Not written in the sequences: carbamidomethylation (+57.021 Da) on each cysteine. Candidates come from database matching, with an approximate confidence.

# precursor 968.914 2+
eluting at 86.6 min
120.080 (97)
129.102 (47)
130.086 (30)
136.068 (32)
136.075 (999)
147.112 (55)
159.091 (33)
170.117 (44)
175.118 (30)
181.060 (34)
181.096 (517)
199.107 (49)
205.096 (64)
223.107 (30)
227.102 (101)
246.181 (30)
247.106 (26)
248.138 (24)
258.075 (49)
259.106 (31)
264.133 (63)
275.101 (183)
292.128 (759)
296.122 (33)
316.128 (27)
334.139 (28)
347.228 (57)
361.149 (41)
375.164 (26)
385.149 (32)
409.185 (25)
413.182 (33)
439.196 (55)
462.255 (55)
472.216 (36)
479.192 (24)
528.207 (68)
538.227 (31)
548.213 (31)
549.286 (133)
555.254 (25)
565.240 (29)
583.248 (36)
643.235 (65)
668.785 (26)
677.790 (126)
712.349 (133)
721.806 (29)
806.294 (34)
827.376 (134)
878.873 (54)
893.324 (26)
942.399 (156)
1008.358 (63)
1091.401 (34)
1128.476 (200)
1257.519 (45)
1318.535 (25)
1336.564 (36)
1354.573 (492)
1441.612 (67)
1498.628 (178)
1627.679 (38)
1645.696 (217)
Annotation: 147.112 is y(1) | 246.181 is y(2) | 347.228 is y(3) | 462.255 is y(4) | 549.286 is y(5) | 712.349 is y(6) | 827.376 is y(7) | 942.399 is y(8) | 1128.476 is y(9) | 1257.519 is y(10) | 1354.573 is y(11) | 677.790 is y(11) 2+ | 1441.612 is y(12) | 1498.628 is y(13) | 1645.696 is y(14) | 292.128 is b(2) | 439.196 is b(3) | 583.248 is b(5) | 129.102 is y(1)-H2O | 130.086 is y(1)-NH3 | 1336.564 is y(11)-H2O | 668.785 is y(11)-H2O 2+ | 1627.679 is y(14)-H2O | 878.873 is y(15)-NH3 2+ | 275.101 is b(2)-NH3 | 479.192 is b(4)-NH3 | 565.240 is b(5)-H2O | 264.133 is a(2) | 555.254 is a(5) | 199.107 is internal PE-CO | 205.096 is internal FG | 227.102 is internal PE | 316.128 is internal EW | 413.182 is internal PEW | 528.207 is internal PEWD | 643.235 is internal PEWDD | 806.294 is internal PEWDDY | 120.080 is Imm-F | 136.075 is Imm-Y | 159.091 is Imm-W
Putative peptide: YQFGSPEWDDYSDTVK [high]
Elemental formula: C88H117N19O31; Cleavages seen: 14 of 15; Taxon: Mus musculus

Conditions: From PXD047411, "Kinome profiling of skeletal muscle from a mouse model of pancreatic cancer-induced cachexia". The biological source of the sample is Mus musculus. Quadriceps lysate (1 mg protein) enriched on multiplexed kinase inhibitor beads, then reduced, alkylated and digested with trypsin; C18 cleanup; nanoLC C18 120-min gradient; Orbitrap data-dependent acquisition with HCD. Sample details: strain: C57BL/6J; material: quadriceps muscle; extract: multiplexed kinase inhibitor bead enrichment. Cleavage enzyme: trypsin. Run on Q Exactive HF, fragmented with HCD.